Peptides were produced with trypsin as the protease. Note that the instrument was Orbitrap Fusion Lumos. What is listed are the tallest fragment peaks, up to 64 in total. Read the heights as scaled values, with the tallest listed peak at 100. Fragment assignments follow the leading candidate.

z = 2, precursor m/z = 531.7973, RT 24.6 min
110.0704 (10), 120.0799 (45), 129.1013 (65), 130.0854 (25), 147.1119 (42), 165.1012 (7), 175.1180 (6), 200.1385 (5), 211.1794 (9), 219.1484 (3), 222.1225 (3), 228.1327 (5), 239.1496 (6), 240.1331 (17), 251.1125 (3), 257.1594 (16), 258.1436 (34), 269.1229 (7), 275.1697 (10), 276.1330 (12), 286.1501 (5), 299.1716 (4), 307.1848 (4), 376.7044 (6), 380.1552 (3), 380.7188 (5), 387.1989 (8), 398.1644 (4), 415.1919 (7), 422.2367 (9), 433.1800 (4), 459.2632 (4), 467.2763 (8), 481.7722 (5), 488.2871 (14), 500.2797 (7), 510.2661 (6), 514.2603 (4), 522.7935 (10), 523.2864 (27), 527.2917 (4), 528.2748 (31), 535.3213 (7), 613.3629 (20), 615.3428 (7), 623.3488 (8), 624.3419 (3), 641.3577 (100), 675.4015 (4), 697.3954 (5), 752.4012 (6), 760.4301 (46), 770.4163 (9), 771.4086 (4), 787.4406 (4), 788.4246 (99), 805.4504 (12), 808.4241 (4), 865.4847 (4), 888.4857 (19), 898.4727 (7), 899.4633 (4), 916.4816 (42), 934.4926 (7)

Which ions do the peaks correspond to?
147.11 (y(1)) | 275.17 (y(2)) | 422.24 (y(3)) | 535.32 (y(4)) | 467.28 (y(7)++) | 286.15 (b(2)) | 415.19 (b(3)) | 528.27 (b(4)) | 641.36 (b(5)) | 788.42 (b(6)) | 916.48 (b(7)) | 129.10 (y(1)-H2O) | 130.09 (y(1)-NH3) | 257.16 (y(2)-H2O) | 258.14 (y(2)-NH3) | 269.12 (b(2)-NH3) | 398.16 (b(3)-NH3) | 510.27 (b(4)-H2O) | 623.35 (b(5)-H2O) | 770.42 (b(6)-H2O) | 898.47 (b(7)-H2O) | 899.46 (b(7)-NH3) | 387.20 (a(3)) | 500.28 (a(4)) | 613.36 (a(5)) | 760.43 (a(6)) | 888.49 (a(7)) | 522.79 (p-H2O++) | 523.29 (p-NH3++) | 276.13 (int. FQ) | 120.08 (imm. F)

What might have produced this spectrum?
EREILFQK (99%)

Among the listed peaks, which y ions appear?
y1, y2, y3, y4 and y7.

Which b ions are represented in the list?
b2, b3, b4, b5, b6 and b7.

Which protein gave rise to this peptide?
Phosphate transport regulator (Fjoh_2577, A5FGR1), residues 45 to 52.